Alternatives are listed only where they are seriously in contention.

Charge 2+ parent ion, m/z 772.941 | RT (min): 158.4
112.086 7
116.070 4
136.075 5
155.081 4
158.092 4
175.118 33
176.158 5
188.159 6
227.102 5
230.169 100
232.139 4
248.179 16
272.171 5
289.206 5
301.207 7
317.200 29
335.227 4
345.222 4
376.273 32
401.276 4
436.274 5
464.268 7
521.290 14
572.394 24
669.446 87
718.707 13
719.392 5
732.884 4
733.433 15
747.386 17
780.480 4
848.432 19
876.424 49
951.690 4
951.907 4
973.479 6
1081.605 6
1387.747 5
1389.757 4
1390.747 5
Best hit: (tmt)-SFGPEEPPVK(tmt) [high, 99%]
Mods: a TMT 6/10/11-plex tag on the N-terminus and a TMT 6/10/11-plex tag on K10; Formula: C66[13C]8H115N13[15N]2O20; Matched intensity: 72%; Bond coverage: 7 of 9; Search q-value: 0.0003; Precursor neutral mass: 1543.867 Da; Order taken from the database: P4-E5, P8-V9
Marked peaks: 230.169 = tag ion; 669.446 = y4; 876.424 = b6; 376.273 = y1; 317.200 = b1; 572.394 = y3; 848.432 = a6; 747.386 = b5; 521.290 = b3; 464.268 = b2; 1081.605 = y8; 973.479 = b7; 719.392 = a5; 436.274 = a2; 227.102 = PE internal; 289.206 = a1; 155.081 = GP internal; 780.480 = y5-H2O

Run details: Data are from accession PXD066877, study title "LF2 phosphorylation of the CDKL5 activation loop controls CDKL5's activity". Organism(s): Chlamydomonas reinhardtii. Flagella proteins separated by SDS-PAGE, in-gel trypsin digestion, TMT 6-plex labelling, high-pH reversed-phase fractionation (8 fractions) or Fe-NTA phosphopeptide enrichment; nanoLC C18 on Q Exactive Plus or Orbitrap Fusion. Experimental condition: method: TMT 6-plex, Q Exactive Plus. The digestion used trypsin. Ion dissociation was performed by HCD.